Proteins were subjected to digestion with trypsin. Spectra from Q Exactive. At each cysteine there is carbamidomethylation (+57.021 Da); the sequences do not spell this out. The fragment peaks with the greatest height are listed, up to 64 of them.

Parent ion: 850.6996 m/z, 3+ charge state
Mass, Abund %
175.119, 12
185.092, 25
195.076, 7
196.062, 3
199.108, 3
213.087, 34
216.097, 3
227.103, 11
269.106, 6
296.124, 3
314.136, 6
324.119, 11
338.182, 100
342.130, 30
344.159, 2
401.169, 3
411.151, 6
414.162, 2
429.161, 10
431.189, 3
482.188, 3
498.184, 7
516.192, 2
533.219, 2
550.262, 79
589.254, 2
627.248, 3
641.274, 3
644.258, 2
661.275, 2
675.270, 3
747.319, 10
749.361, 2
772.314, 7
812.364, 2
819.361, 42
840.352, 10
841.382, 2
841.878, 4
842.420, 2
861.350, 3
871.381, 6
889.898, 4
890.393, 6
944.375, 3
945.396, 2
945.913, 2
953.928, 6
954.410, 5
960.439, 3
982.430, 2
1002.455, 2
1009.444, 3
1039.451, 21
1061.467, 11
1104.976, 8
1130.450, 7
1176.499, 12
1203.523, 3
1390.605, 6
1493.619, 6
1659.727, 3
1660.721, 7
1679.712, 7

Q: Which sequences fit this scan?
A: DPESSQQVWSTEHGYPGDPDYR
Confidence: high, 99%

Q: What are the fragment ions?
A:
175.119  y1
185.092  a2
195.076  b2-H2O
199.108  internal PE-CO
213.087  b2
216.097  internal SQ
227.103  internal PE
314.136  a3
324.119  b3-H2O
338.182  y2
342.130  b3
344.159  internal SQQ
401.169  a4
411.151  b4-H2O
429.161  b4
431.189  internal SSQQ
482.188  internal PGDPD
498.184  b5-H2O
516.192  b5
550.262  y4
644.258  b6
747.319  y13(2+)
772.314  b7
819.361  y7
840.352  y14(2+)
871.381  b8
889.898  y15(2+)
890.393  y15(2+)+i
945.396  y16-NH3(2+)
953.928  y16(2+)
982.430  y8
1009.444  y17-NH3(2+)
1039.451  y9
1061.467  y18(2+)
1104.976  y19(2+)
1176.499  y10
1493.619  y13
1679.712  y14

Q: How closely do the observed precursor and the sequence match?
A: The calculated m/z comes out at 850.6983, for an error of +1.5 ppm.

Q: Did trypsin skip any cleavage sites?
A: The peptide contains none.

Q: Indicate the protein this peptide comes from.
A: Glycosyl hydrolase, family 57 (MXAN_2994, Q1D820), residues 243 to 264.